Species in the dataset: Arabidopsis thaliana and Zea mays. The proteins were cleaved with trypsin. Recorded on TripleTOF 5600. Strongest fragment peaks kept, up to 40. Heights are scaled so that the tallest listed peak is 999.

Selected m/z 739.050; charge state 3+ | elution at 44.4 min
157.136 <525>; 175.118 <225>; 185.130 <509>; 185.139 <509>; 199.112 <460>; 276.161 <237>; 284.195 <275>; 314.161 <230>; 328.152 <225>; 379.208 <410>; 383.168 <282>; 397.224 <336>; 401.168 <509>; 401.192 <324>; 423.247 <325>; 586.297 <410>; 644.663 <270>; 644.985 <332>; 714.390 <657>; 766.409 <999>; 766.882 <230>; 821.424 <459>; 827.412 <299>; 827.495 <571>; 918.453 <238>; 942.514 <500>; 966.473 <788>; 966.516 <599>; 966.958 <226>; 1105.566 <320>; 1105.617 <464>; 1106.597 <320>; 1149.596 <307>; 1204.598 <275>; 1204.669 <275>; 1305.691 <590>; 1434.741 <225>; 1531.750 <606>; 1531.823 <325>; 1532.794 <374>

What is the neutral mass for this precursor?
Mass (neutral) 2214.128 Da, computed as (m/z − 1.00728) × 3.

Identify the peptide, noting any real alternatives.
#1 AIVPTSDPETVYDIKYFTR (0.99)

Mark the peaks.
175.12,y1
276.16,y2
423.25,y3
586.30,y4
714.39,y5
827.50,y6
942.51,y7
1105.57,y8
1204.67,y9
1305.69,y10
1434.74,y11
1531.75,y12
766.41,y12^2+
966.47,y16^2+
185.13,b2
284.20,b3
157.14,a2
199.11,PT internal
328.15,PET internal
401.17,PTSD internal
966.96,y16^2+ iso1

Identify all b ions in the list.
b2 and b3.